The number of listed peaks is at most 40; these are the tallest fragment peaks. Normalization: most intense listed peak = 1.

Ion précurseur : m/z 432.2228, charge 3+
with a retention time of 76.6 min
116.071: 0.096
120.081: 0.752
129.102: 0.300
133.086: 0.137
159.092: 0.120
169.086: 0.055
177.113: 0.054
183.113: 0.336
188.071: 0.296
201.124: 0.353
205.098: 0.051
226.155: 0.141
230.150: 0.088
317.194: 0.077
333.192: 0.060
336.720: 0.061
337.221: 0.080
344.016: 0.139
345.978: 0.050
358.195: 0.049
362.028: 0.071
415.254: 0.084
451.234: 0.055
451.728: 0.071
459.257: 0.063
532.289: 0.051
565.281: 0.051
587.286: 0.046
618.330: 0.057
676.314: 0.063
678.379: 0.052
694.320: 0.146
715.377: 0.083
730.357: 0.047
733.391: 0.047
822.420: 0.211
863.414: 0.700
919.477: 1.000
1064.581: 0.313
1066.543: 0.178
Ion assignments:
  205.098 y1+
  333.192 y2+
  565.281 y4+
  694.320 y5+
  822.420 y6+
  919.477 y7+
  1066.543 y8+
  676.314 y5-H2O+
  451.234 y7-H2O++
  451.728 y7-NH3++
  201.124 a2+
  226.155 internal PK
  230.150 internal TK
  587.286 internal PKEMT
  120.081 Imm-F
  159.092 Imm-W
Putative peptide: EVFPKEMTKW
Confidence: very strong, 99%
Runners-up: -
Modifications: none | Formula: C61H91N13O16S | Explained intensity: 51% | Bond coverage: 7 of 9 | Protein: Membrane-associated phosphatidylinositol transfer protein 1 (PITPNM1, O00562) | Residues: 362-371 | Species: Homo sapiens | Observed mass: 1293.647 Da | Residues whose order the peaks leave open: E1-V2, M7-T8

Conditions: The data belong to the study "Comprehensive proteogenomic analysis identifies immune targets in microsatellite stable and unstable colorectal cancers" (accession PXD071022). Sample species: Homo sapiens. Experimental condition: material: primary tumor tissue (colon); clinical group: colorectal adenocarcinoma; extract: HLA class I peptides (W6/32 immunoprecipitation). The samples were not digested with a protease. The data come from Orbitrap Ascend.